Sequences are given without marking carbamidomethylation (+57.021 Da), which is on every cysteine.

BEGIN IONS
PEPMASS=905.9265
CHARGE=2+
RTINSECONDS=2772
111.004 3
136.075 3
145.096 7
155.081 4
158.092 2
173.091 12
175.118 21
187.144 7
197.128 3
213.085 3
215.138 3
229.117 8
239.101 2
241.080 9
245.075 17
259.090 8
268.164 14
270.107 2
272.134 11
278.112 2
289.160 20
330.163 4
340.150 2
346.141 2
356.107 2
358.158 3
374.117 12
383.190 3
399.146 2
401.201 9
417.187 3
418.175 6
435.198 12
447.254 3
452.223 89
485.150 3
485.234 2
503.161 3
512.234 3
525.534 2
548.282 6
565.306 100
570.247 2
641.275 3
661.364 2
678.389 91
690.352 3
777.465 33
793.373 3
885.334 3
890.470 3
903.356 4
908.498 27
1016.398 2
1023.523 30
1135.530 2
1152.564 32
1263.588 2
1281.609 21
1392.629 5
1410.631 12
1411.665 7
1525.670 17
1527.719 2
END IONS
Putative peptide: ATLDEEEDMVIIYNR, almost certain, 99%
Calculated mass: 1809.8455 Da | Error: -3.9 ppm | Explained intensity: 86% | From protein: Heparan sulfate 2-O-sulfotransferase 1 (HS2ST1, Q7LGA3) | Protein's organism: Homo sapiens
Assigned peaks: {"Y immonium": 136.075, "a2": 145.096, "b2-H2O": 155.081, "y1-NH3": 158.092, "b2": 173.091, "y1": 175.118, "int(TL-CO)": 187.144, "int(TL-H2O)": 197.128, "int(TL)": 215.138, "int(LD)": 229.117, "int(EE-H2O)": 241.080, "int(DE)": 245.075, "int(EE)": 259.090, "b3-H2O": 268.164, "y2-NH3": 272.134, "int(YN)": 278.112, "y2": 289.160, "int(TLD)": 330.163, "int(LDE-H2O)": 340.150, "int(DMV)": 346.141, "int(DEE-H2O)": 356.107, "int(LDE)": 358.158, "int(DEE)": 374.117, "b4-H2O": 383.190, "b4": 401.201, "y3-NH3": 435.198, "y3": 452.223, "int(DEEE)": 503.161, "b5-H2O": 512.234, "y4-NH3": 548.282, "y4": 565.306, "b6-H2O": 641.275, "y5-NH3": 661.364, "y5": 678.389, "b8-H2O": 885.334, "b8": 903.356, "y7": 908.498, "y8": 1023.523, "y9-NH3": 1135.530, "y9": 1152.564, "y10-H2O": 1263.588, "y10": 1281.609, "y11-H2O": 1392.629, "y12": 1525.670}

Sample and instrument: Organism: Homo sapiens. Frag. method: HCD.